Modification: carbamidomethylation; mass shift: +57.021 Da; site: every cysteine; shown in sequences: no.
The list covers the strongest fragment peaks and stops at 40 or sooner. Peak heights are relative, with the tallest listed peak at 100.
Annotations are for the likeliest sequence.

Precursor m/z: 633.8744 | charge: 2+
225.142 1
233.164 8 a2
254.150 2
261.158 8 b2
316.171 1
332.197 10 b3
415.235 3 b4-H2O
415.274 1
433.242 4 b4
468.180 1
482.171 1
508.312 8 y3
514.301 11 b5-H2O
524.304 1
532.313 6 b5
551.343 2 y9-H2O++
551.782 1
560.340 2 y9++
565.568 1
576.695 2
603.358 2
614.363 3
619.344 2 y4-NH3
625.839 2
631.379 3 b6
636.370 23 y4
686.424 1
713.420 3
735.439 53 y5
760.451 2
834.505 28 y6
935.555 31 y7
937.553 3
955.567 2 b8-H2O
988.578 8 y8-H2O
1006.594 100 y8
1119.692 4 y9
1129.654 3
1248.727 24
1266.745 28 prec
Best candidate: FLATVVQK(hib)FK 90%
Modifications: hydroxyisobutyrylation on K8
Elemental formula: C62H99N13O15
Calculated monoisotopic mass: 1265.7384 Da
Error: -3.2 ppm
Explained intensity: 86%
Cleavages seen: 7 of 9
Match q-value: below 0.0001
Source protein: Ferric-chelate reductase 1 (FRRS1, Q8K385)
Position in protein: 142-151
Precursor neutral mass: 1265.734 Da

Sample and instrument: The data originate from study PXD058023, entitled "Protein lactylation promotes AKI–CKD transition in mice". The sample is from Mus musculus. Sample conditions: material: kidney. The sample was digested using trypsin. Acquired on timsTOF Pro. Note that fragments of known charge are reported as if singly charged.